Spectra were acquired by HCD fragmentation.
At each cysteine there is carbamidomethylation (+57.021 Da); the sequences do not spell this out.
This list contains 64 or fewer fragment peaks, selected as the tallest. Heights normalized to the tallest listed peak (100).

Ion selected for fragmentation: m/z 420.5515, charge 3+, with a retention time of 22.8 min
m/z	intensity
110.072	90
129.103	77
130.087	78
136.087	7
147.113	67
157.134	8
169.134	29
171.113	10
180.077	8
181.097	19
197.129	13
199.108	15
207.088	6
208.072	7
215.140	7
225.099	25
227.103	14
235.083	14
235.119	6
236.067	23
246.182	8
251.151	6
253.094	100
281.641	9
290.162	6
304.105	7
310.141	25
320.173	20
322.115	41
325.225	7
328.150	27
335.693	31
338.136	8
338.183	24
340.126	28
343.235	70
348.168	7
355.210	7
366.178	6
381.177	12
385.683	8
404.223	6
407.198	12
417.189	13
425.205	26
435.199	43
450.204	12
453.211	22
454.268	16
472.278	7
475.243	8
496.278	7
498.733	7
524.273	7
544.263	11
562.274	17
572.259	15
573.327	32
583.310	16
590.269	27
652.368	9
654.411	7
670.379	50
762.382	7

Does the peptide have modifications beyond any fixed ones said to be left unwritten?
Yes. What should be reported: deamidation on N1.

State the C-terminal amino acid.
Lysine, i.e. K.

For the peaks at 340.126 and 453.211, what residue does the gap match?
A residue mass of 113.084, that of leucine or isoleucine (L/I), matches the observed gap of 113.085.

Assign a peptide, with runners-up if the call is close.
N(deam)HSLHPTEPVK (0.99)

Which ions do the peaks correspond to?
110.072 Imm-H | 129.103 y1-H2O | 130.087 y1-NH3 | 147.113 y1 | 169.134 int. PV-CO | 171.113 int. PT-CO | 181.097 int. PT-H2O | 197.129 int. PV | 199.108 int. PT | 225.099 a2 | 227.103 int. EP | 235.083 b2-H2O | 235.119 int. HP | 236.067 b2-NH3 | 246.182 y2 | 251.151 int. LH | 253.094 b2 | 310.141 int. PTE-H2O | 320.173 int. HSL-H2O | 322.115 b3-H2O | 325.225 y3-H2O | 328.150 int. PTE | 335.693 y6(2+) | 338.183 int. HSL | 340.126 b3 | 343.235 y3 | 385.683 b7-H2O(2+) | 404.223 y7(2+) | 425.205 int. PTEP | 435.199 b4-H2O | 450.204 b8-H2O(2+) | 453.211 b4 | 454.268 y4-H2O | 472.278 y4 | 475.243 int. HSLH | 498.733 b9-H2O(2+) | 524.273 int. PTEPV | 562.274 a5 | 572.259 b5-H2O | 573.327 y5 | 590.269 b5 | 652.368 y6-H2O | 670.379 y6